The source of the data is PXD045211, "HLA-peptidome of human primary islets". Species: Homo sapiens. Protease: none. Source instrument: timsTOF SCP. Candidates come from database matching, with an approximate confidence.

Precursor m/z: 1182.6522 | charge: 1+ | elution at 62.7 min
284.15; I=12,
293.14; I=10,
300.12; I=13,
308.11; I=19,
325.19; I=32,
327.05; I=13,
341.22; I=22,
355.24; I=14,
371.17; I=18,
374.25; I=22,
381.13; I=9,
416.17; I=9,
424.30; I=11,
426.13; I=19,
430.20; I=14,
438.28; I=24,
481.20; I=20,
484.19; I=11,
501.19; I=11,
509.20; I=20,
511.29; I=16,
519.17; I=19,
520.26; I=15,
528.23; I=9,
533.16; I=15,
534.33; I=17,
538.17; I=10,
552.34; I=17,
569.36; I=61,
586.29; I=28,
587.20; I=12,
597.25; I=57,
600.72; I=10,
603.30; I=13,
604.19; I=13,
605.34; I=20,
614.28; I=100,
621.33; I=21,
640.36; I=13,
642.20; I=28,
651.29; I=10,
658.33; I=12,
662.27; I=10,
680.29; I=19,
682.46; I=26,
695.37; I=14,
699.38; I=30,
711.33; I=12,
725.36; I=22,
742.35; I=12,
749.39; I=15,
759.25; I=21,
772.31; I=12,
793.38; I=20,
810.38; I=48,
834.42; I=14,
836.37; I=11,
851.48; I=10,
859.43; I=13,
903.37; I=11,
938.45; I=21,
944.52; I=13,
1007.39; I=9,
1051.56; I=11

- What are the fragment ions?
  m/z 569.36: y5
m/z 682.46: y6 +L
m/z 300.12: b3 +SPD
m/z 501.19: b5 +SN
m/z 614.28: b6 +L
m/z 711.33: b7 +P
m/z 810.38: b8 +V
m/z 938.45: b9 +Q
m/z 1051.56: b10 +L
m/z 355.24: y3-H2O
m/z 552.34: y5-NH3
m/z 597.25: b6-NH3
m/z 793.38: b8-NH3
m/z 586.29: a6
m/z 341.22: internal-VQL

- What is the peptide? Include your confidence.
  SPDSNLPVQLL - confident, 99%

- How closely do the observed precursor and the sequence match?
  Error +13.3 ppm vs. calculated m/z 1182.6365.

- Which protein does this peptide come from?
  E3 ubiquitin-protein ligase TM129 (TMEM129, A0AVI4), residues 200 to 210.